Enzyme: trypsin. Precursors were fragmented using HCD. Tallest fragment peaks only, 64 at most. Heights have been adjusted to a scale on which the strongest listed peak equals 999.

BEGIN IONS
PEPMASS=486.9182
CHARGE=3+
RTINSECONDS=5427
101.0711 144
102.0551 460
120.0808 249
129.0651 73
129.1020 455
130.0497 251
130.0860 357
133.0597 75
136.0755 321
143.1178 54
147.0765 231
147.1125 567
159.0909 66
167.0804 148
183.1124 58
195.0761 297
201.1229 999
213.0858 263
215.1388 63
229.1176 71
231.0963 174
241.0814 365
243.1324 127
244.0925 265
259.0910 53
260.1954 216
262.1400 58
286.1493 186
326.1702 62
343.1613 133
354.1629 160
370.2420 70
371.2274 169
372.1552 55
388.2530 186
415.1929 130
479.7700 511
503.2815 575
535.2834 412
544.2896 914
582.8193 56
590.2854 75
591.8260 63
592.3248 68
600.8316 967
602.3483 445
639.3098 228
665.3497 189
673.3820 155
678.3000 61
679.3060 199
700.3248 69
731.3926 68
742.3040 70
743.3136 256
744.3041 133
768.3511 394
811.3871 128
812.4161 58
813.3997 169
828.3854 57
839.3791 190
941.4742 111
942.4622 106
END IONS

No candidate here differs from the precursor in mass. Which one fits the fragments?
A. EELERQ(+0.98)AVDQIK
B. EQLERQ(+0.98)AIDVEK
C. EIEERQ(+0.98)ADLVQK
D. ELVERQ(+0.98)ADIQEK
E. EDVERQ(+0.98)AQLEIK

Candidate A, EELERQ(+0.98)AVDQIK. Compare the matched b and y ions: 11 for A, 2 for B, 7 for C, 4 for D and 4 for E.

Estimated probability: 99%
Assignments: {"y1": 147.1125, "y2": 260.1954, "y3": 388.2530, "y4": 503.2815, "y5": 602.3483, "y6": 673.3820, "y8²⁺": 479.7700, "y9²⁺": 544.2896, "y10²⁺": 600.8316, "y11²⁺": 665.3497, "b2": 259.0910, "y1-H2O": 129.1020, "y1-NH3": 130.0860, "y3-H2O": 370.2420, "y3-NH3": 371.2274, "y9-H2O²⁺": 535.2834, "y10-H2O²⁺": 591.8260, "y10-NH3²⁺": 592.3248, "b2-H2O": 241.0814, "b3-H2O": 354.1629, "b5-H2O": 639.3098, "b6-H2O": 768.3511, "b7-H2O": 839.3791, "a1": 102.0551, "a2": 231.0963, "int EL-CO": 215.1388, "int EL": 243.1324, "int DQ": 244.0925, "int ER": 286.1493, "int VDQ": 343.1613, "int ERQ(+0.98)": 415.1929, "imm. Q": 101.0711}